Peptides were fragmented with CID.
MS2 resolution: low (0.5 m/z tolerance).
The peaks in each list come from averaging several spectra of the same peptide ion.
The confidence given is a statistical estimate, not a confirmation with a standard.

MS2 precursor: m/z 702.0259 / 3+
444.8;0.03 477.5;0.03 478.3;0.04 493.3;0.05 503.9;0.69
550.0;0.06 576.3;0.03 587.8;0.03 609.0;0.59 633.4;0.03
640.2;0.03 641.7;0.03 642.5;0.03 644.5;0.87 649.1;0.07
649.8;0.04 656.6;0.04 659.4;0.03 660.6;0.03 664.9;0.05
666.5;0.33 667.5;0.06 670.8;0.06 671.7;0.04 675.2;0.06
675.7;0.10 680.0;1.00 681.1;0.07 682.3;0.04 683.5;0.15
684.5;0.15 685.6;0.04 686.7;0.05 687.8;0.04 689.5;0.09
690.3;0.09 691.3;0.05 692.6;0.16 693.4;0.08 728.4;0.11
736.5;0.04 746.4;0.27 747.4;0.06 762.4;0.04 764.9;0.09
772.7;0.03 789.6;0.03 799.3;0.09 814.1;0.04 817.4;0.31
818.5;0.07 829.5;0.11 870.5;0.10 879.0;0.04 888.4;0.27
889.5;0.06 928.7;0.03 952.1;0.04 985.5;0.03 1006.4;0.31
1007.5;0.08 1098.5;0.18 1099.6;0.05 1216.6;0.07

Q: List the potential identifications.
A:
#1 FTVVEGIAAPLPM[Oxidation]ANVDTDK [confident]

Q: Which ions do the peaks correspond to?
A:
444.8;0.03 [unassigned] 477.5;0.03 [unassigned] 478.3;0.04 [y(4)] 493.3;0.05 [b(10)++] 503.9;0.69 [y(9)++]
550.0;0.06 [unassigned] 576.3;0.03 [b(5)] 587.8;0.03 [unassigned] 609.0;0.59 [y(11)++] 633.4;0.03 [b(6)]
640.2;0.03 [unassigned] 641.7;0.03 [unassigned] 642.5;0.03 [unassigned] 644.5;0.87 [y(12)++] 649.1;0.07 [unassigned]
649.8;0.04 [unassigned] 656.6;0.04 [unassigned] 659.4;0.03 [unassigned] 660.6;0.03 [unassigned] 664.9;0.05 [unassigned]
666.5;0.33 [unassigned] 667.5;0.06 [unassigned] 670.8;0.06 [unassigned] 671.7;0.04 [unassigned] 675.2;0.06 [unassigned]
675.7;0.10 [unassigned] 680.0;1.00 [y(13)++] 681.1;0.07 [unassigned] 682.3;0.04 [unassigned] 683.5;0.15 [unassigned]
684.5;0.15 [unassigned] 685.6;0.04 [unassigned] 686.7;0.05 [unassigned] 687.8;0.04 [unassigned] 689.5;0.09 [unassigned]
690.3;0.09 [unassigned] 691.3;0.05 [unassigned] 692.6;0.16 [unassigned] 693.4;0.08 [unassigned] 728.4;0.11 [b(7)-H2O]
736.5;0.04 [y(14)++] 746.4;0.27 [b(7)] 747.4;0.06 [b(7) isotope] 762.4;0.04 [y(7)] 764.9;0.09 [unassigned]
772.7;0.03 [unassigned] 789.6;0.03 [unassigned] 799.3;0.09 [b(8)-H2O] 814.1;0.04 [unassigned] 817.4;0.31 [b(8)]
818.5;0.07 [b(8) isotope] 829.5;0.11 [y(16)++] 870.5;0.10 [b(9)-H2O or y(17)-NH3++] 879.0;0.04 [y(17)++] 888.4;0.27 [b(9)]
889.5;0.06 [b(9) isotope] 928.7;0.03 [unassigned] 952.1;0.04 [unassigned] 985.5;0.03 [b(10)] 1006.4;0.31 [y(9)]
1007.5;0.08 [y(9) isotope] 1098.5;0.18 [b(11)] 1099.6;0.05 [b(11) isotope] 1216.6;0.07 [y(11)]

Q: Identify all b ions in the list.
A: b5, b6, b7, b8, b9, b10 and b11.